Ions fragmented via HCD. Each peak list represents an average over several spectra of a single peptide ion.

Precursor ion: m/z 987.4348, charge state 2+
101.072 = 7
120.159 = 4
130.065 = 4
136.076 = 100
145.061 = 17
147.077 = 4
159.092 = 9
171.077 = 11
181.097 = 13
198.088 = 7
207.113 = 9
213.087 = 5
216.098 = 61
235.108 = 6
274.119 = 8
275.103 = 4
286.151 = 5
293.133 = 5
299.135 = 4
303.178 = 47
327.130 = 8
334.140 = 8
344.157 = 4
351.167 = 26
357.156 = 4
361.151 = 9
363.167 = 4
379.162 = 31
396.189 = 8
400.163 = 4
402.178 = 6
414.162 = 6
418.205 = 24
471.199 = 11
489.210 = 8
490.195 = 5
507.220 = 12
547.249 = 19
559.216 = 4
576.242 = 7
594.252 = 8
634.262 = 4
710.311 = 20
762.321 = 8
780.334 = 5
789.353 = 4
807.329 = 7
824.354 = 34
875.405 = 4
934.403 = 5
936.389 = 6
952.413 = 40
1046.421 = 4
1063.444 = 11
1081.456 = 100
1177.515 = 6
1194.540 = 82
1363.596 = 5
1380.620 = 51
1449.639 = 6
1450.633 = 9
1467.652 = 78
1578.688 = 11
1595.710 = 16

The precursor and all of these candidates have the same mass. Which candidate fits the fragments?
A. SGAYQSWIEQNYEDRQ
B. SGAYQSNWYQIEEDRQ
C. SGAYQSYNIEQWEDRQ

A, which is SGAYQSWIEQNYEDRQ. Matched fragment ions of the b and y series: 18 for A, 13 for B and 12 for C.

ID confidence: almost certain
Peak assignments:
m/z 147.077: y1
m/z 303.178: y2
m/z 418.205: y3
m/z 547.249: y4
m/z 710.311: y5
m/z 824.354: y6
m/z 952.413: y7
m/z 1081.456: y8
m/z 1194.540: y9
m/z 1380.620: y10
m/z 1467.652: y11
m/z 1595.710: y12
m/z 145.061: b2
m/z 216.098: b3
m/z 379.162: b4
m/z 507.220: b5
m/z 594.252: b6
m/z 780.334: b7
m/z 286.151: y2-17
m/z 807.329: y6-17
m/z 934.403: y7-18
m/z 1063.444: y8-18
m/z 1177.515: y9-17
m/z 1363.596: y10-17
m/z 1449.639: y11-18
m/z 1450.633: y11-17
m/z 1578.688: y12-17
m/z 789.353: y12-18^2
m/z 198.088: b3-18
m/z 361.151: b4-18
m/z 489.210: b5-18
m/z 490.195: b5-17
m/z 576.242: b6-18
m/z 762.321: b7-18
m/z 875.405: b8-18
m/z 351.167: a4
m/z 207.113: int. AY-28
m/z 235.108: int. AY
m/z 274.119: int. SW
m/z 363.167: int. AYQ
m/z 402.178: int. QSW
m/z 101.072: imm(Q)
m/z 136.076: imm(Y)
m/z 159.092: imm(W)